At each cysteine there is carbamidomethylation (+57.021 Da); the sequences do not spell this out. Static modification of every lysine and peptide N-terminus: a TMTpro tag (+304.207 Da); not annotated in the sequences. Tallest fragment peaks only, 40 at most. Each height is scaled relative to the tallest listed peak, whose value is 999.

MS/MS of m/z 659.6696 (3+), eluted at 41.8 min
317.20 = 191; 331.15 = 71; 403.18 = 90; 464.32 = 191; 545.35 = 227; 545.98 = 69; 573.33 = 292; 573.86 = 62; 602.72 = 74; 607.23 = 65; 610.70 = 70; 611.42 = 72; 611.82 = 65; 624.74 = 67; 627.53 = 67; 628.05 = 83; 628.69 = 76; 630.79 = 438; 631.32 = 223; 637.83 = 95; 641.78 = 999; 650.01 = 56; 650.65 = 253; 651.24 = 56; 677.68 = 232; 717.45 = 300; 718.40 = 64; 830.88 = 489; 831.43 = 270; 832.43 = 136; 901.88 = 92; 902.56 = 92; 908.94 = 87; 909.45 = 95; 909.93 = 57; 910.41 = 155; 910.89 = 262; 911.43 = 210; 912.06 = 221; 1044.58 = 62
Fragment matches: y3 +AAR (317.20) | y7 (717.45) | y10 +PDD (1044.58) | b4^2 (403.18) | b7^2 +QPD (573.33) | b8^2 +D (630.79) | b12^2 (830.88) | b14^2 +AA (901.88) | y7+i (718.40)
Match: ESQRQPDDLTADAAR
Match probability: 0.90
Calculated mass: 1975.9884 Da
Share of listed intensity explained: 30%
Bonds covered: 6 of 14
Neutral mass: 1975.987 Da
Residues whose order the peaks leave open: E1-R4, P6-D7, L9-D12

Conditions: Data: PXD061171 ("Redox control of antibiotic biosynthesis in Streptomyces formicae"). The sample was sourced from Streptomyces formicae. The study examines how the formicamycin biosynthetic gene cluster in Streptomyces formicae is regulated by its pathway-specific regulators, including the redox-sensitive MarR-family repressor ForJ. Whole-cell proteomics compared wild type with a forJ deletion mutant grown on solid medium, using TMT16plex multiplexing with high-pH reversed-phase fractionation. Sample details: material: whole-cell biomass; medium: SFM agar; time: 5 days growth. The peptides come from proteins digested with trypsin. Instrument: Orbitrap Eclipse, CID. Low-resolution MS/MS; allow 0.5 m/z on fragment masses.